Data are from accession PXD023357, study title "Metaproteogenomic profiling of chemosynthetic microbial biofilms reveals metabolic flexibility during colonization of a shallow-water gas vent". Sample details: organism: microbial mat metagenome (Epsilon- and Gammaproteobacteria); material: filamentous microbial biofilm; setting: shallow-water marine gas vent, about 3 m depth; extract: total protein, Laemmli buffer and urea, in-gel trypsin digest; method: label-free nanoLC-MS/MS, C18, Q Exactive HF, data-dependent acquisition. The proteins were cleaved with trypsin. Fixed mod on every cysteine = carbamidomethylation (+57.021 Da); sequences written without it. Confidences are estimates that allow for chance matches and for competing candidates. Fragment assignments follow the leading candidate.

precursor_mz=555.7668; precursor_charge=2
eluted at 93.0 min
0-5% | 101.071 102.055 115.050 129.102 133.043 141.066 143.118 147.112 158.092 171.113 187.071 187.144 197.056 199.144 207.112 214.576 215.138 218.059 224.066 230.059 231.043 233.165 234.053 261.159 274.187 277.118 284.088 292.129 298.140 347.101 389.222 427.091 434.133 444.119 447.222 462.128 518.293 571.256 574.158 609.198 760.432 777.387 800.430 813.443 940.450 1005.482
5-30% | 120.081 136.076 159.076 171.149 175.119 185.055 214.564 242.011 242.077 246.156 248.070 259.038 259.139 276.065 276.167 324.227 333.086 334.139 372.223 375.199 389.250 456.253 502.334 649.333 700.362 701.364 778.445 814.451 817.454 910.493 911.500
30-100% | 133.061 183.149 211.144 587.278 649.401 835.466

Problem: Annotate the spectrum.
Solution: 175.119 = y1, 276.167 = y2, 389.250 = y3, 502.334 = y4, 649.401 = y5, 778.445 = y6, 835.466 = y7, 276.065 = b2, 333.086 = b3, 462.128 = b4, 609.198 = b5, 158.092 = y1-NH3, 259.139 = y2-NH3, 372.223 = y3-NH3, 760.432 = y6-H2O, 817.454 = y7-H2O, 444.119 = b4-H2O, 248.070 = a2, 434.133 = a4, 159.076 = int(GE-CO), 187.071 = int(GE), 187.144 = int(LT-CO), 215.138 = int(LT), 218.059 = int(CG), 233.165 = int(FI-CO), 261.159 = int(FI), 277.118 = int(EF), 334.139 = int(GEF), 347.101 = int(CGE), 447.222 = int(GEFI), 102.055 = E immonium, 120.081 = F immonium, 133.043 = C(cam) immonium

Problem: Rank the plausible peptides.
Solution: DCGEFILTR (99%)

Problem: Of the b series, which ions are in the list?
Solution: b2, b3, b4 and b5.

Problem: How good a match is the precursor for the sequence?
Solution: Computed m/z 555.7660, giving +1.4 ppm error.

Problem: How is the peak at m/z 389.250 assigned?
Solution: m/z 389.250 represents y3, namely the last 3 residues (LTR), charge 1+.